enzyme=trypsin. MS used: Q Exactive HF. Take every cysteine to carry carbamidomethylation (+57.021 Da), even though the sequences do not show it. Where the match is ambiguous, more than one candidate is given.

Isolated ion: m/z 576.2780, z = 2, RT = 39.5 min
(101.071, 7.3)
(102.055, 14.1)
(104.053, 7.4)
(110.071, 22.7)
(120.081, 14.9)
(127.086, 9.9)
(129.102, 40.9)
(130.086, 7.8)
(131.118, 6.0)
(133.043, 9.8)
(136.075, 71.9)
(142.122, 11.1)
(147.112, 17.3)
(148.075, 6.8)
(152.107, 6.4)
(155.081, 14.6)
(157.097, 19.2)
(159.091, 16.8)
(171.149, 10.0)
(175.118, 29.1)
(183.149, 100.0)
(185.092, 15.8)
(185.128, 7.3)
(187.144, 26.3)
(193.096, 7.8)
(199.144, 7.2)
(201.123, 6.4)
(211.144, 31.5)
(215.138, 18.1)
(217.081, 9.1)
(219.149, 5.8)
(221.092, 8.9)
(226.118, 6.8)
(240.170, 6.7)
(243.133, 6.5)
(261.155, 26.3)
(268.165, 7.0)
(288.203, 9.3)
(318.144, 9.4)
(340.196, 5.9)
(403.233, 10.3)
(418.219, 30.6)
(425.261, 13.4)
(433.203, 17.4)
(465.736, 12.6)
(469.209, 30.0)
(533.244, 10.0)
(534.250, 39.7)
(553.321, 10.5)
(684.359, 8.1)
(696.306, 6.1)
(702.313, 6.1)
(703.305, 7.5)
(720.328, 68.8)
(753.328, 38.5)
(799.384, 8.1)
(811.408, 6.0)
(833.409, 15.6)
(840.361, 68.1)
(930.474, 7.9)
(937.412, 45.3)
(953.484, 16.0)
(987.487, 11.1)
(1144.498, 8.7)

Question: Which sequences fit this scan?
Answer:
1. LTPSGYDWGR, 99%

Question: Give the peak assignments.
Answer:
- imm Y, 136.075
- imm W, 159.091
- y1, 175.118
- a2, 187.144
- b2, 215.138
- y3, 418.219
- y8²⁺, 469.209
- y4, 533.244
- y5, 696.306
- y6, 753.328
- y7, 840.361
- y8, 937.412

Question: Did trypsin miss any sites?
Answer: Count: 0.

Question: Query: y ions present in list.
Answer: y1, y3, y4, y5, y6, y7 and y8.

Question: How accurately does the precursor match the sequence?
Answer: Against the calculated m/z of 576.2776, the error is +0.6 ppm.

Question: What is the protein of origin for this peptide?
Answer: Pre-mRNA-processing-splicing factor 8 (LOC116305004, A0A6P8IXB1, Actinia tenebrosa), residues 2192 to 2201; the same sequence is also encoded elsewhere (other genes: 1).